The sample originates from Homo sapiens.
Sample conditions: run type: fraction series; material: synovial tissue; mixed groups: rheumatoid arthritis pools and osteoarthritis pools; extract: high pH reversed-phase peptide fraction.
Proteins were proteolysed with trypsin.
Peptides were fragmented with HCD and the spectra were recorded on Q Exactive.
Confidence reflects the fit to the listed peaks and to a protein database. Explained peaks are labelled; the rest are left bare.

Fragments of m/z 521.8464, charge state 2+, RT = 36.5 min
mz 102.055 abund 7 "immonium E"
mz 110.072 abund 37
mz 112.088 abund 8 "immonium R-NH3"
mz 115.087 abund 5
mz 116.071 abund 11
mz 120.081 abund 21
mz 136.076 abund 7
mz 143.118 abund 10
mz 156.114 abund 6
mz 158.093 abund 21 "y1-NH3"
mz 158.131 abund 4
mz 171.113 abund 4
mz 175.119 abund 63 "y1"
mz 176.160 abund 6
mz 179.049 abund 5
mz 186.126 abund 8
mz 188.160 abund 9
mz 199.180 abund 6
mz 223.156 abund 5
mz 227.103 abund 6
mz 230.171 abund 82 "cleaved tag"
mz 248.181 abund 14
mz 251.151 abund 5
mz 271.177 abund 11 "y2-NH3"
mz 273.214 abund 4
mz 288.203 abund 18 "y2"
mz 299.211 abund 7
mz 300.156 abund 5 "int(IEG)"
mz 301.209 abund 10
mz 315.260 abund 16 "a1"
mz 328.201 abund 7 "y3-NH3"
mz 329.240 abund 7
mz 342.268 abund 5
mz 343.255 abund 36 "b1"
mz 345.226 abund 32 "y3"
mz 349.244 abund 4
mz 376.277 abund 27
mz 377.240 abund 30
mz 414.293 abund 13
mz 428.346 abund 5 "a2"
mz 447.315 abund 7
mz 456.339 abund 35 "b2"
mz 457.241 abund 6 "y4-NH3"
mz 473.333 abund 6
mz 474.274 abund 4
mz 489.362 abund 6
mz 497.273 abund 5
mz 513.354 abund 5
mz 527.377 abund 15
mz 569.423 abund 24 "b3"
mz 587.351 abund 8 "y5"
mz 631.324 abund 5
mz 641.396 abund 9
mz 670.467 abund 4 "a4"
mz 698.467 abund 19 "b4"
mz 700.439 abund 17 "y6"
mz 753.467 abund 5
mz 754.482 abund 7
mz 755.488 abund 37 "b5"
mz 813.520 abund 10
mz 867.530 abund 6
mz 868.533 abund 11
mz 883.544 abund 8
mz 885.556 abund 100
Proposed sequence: (+229.16)-LIIEGIR (0.95)
PTMs: a TMT 6/10/11-plex tag on the N-terminus | Chemical formula: C45[13C]4H88N11[15N]O12 | Calculated mass: 1041.6749 Da | Explained intensity: 49% | Stretches of unproven order: none